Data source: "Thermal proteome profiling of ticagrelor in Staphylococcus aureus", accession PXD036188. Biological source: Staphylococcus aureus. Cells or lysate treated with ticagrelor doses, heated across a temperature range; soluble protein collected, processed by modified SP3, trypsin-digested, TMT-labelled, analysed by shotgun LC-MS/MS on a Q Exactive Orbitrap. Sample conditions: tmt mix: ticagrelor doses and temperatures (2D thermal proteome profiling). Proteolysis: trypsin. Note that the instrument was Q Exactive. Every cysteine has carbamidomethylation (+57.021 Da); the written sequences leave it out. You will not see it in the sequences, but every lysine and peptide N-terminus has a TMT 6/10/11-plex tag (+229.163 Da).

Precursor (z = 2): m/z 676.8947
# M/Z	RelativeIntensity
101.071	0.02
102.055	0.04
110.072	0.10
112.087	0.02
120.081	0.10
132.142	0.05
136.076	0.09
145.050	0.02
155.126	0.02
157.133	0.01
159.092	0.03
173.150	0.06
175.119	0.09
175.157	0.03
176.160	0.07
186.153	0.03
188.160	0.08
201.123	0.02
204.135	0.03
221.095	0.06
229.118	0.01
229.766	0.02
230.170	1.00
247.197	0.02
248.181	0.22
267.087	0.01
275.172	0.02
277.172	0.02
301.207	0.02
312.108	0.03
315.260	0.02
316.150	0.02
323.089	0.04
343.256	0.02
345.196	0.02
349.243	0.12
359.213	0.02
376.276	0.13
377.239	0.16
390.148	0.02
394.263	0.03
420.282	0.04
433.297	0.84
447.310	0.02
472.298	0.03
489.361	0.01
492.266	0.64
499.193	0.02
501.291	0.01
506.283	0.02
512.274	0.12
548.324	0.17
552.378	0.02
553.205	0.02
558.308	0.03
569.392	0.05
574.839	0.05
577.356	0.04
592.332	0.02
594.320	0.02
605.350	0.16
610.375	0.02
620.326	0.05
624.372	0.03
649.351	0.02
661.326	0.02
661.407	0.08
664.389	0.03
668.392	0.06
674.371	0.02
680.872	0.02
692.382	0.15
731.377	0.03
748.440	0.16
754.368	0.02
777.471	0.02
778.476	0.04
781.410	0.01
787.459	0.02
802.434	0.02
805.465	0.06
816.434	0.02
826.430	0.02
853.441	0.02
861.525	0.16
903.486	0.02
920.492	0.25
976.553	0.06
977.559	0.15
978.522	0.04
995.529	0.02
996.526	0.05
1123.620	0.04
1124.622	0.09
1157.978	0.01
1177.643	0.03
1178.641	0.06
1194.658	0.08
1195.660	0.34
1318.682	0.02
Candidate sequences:
- FDLSIDGK, 0.99
Mods: only the fixed ones
Formula: C56[13C]8H103N11[15N]2O18
Precursor mass error: -0.3 ppm
Explained intensity: 58%
Cleavages seen: 7 of 7
Neutral mass: 1351.775 Da
Interpreted peaks: [(120.08, "Imm-F"), (201.12, "internal-LS"), (229.12, "internal-DL"), (230.17, "intact tag"), (316.15, "internal-DLS"), (349.24, "a1"), (376.28, "y1"), (377.24, "b1"), (433.30, "y2"), (492.27, "b2"), (548.32, "y3"), (577.36, "a3"), (605.35, "b3"), (661.41, "y4"), (664.39, "a4"), (674.37, "b4-H2O"), (692.38, "b4"), (748.44, "y5"), (777.47, "a5"), (787.46, "b5-H2O"), (805.47, "b5"), (861.53, "y6"), (920.49, "b6"), (976.55, "y7")]